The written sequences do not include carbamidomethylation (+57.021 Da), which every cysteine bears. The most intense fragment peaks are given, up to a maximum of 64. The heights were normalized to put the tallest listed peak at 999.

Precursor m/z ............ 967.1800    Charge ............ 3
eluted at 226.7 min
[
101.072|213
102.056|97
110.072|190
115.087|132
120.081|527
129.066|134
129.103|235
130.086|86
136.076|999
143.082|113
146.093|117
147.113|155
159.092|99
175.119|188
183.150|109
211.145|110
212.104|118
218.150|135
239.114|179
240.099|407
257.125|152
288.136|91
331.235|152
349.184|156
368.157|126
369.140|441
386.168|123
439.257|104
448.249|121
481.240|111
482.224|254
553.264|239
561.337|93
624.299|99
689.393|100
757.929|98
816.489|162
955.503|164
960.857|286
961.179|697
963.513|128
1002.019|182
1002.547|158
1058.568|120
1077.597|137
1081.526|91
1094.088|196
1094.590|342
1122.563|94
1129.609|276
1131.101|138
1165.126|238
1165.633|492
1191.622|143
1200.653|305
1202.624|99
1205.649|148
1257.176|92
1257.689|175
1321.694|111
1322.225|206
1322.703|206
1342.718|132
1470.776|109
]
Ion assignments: {"175.12": "y1", "349.18": "y3", "448.25": "y4", "561.34": "y5", "689.39": "y6", "1077.60": "y9", "1205.65": "y10", "1342.72": "y11", "1470.78": "y12", "1002.02": "y16^2", "1058.57": "y17^2", "1094.09": "y18^2", "1129.61": "y19^2", "1165.13": "y20^2", "1200.65": "y21^2", "1257.18": "y22^2", "1321.69": "y23^2", "257.13": "b2", "386.17": "b3", "1191.62": "y21-H2O^2", "239.11": "b2-H2O", "240.10": "b2-NH3", "368.16": "b3-H2O", "369.14": "b3-NH3", "481.24": "b4-H2O", "482.22": "b4-NH3", "553.26": "b5-NH3", "624.30": "b6-NH3", "101.07": "a1", "960.86": "parent-H2O^3", "961.18": "parent-NH3^3", "115.09": "internal-AA-CO", "143.08": "internal-AA", "102.06": "E immonium", "110.07": "H immonium", "120.08": "F immonium", "136.08": "Y immonium", "1094.59": "y18^2 isotope", "1165.63": "y20^2 isotope"}
Rank 1: QQELAAAALYQQLQHQQFLQLVSSR with an M+1 precursor
Est. probability: 0.90
Elemental formula: C128H204N38O39
Calculated monoisotopic mass: 2897.5148 Da
Share of listed intensity explained: 73%
Protein match: GRB10-interacting GYF protein 1 (GIGYF1, O75420)
Residues: 554-578
Species: Homo sapiens
Residues whose order the peaks leave open: Y10-L13, Q17-L19

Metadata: Origin (species): Homo sapiens. Sample conditions: material: cells; extract: HLA class I bound peptides (immunoprecipitation); fraction: SCX fraction 3. The method of fragmentation was HCD.